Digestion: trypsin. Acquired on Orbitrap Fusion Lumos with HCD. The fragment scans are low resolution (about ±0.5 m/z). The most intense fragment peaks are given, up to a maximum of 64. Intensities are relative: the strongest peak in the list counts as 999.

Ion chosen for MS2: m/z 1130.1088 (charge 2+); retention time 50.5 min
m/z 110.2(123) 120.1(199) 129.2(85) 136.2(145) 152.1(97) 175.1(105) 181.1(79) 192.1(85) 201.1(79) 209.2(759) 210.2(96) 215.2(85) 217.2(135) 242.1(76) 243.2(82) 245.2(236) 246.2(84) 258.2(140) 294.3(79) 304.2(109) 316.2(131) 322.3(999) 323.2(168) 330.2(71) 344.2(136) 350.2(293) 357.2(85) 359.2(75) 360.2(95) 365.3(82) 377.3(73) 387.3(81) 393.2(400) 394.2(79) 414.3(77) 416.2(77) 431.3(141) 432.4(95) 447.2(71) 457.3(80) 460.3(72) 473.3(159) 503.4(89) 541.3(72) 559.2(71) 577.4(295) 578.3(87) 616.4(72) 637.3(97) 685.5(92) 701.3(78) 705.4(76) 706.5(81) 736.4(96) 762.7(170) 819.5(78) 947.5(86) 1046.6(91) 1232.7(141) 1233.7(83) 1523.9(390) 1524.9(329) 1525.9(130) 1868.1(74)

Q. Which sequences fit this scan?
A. {"AHLAPFVPGHSVVQIEGMLTR": "very strong"}

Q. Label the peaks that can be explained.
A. y1 at 175.1, y5 at 577.4, y6 at 706.5, y7 at 819.5, y8 at 947.5, y9 at 1046.6, y11 at 1232.7, y12^2 at 685.5, y14 at 1523.9, y14^2 at 762.7, b2 at 209.2, b3 at 322.3, b4 at 393.2, b6 at 637.3, b7 at 736.4, y2-H2O at 258.2, y4-NH3 at 503.4, y5-H2O at 559.2, b2-NH3 at 192.1, b3-H2O at 304.2, b5-NH3 at 473.3, a2 at 181.1, a3 at 294.3, a4 at 365.3, immonium H at 110.2, immonium F at 120.1, b4+i at 394.2, y5+i at 578.3, y11+i at 1233.7, y14+i at 1524.9

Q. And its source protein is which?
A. Glycine dehydrogenase (decarboxylating) (gcvP, Q8XD33), residues 728 to 748.

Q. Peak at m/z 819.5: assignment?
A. The signal at m/z 819.5 is annotated y7: the last 7 residues (IEGMLTR), charge 1+.

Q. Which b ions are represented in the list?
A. b2, b3, b4, b6 and b7.